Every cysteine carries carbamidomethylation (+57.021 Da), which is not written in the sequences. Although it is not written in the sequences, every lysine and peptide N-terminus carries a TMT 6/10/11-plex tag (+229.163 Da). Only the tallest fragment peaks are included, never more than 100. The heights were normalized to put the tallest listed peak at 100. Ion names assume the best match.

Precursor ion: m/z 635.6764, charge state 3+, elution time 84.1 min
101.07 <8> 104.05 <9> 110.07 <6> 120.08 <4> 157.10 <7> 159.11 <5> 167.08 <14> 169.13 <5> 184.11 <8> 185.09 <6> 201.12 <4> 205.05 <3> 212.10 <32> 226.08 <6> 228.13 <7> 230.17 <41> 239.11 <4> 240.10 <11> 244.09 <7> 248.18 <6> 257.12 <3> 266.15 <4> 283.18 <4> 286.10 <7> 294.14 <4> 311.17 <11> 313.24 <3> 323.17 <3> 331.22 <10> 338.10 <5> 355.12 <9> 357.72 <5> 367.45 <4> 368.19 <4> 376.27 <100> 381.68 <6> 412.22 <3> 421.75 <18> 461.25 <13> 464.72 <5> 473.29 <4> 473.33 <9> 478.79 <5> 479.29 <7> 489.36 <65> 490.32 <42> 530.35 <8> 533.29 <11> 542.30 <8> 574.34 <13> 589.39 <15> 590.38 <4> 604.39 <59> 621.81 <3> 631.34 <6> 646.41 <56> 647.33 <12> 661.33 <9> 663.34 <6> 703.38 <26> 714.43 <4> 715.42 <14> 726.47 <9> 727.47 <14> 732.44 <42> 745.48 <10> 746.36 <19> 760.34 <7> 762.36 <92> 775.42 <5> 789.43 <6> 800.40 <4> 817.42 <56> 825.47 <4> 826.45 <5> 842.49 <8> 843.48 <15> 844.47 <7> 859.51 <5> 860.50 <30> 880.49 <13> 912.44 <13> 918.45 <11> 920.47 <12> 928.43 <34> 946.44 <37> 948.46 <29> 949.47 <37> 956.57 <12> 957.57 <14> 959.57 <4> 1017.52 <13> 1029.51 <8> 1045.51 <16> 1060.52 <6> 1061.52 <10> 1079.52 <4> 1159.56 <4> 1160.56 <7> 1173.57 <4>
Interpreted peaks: y1 at 376.27 | y2 at 490.32 | y3 at 589.39 | y4 at 646.41 | y5 at 745.48 | y6 at 860.50 | b3 at 461.25 | b4 at 574.34 | b5 at 703.38 | b6 at 817.42 | b7 at 948.46 | b8 at 1045.51 | y2-NH3 at 473.29 | y6-NH3 at 843.48 | b6-NH3 at 800.40 | a6 at 789.43 | a7 at 920.47 | a8 at 1017.52 | immonium M at 104.05 | tag ion at 230.17
Possible sequences: {"SGSLENMPN[+0.9840]VGVNK": 0.65, "SGSLENMPNVGVNK picked at isotope +1": 0.30}
The 1 Da shift has two readings: isotope or deamidation.

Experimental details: The sample was obtained from Felis catus. Digestion enzyme: trypsin. The peptides were measured on Orbitrap Fusion Lumos.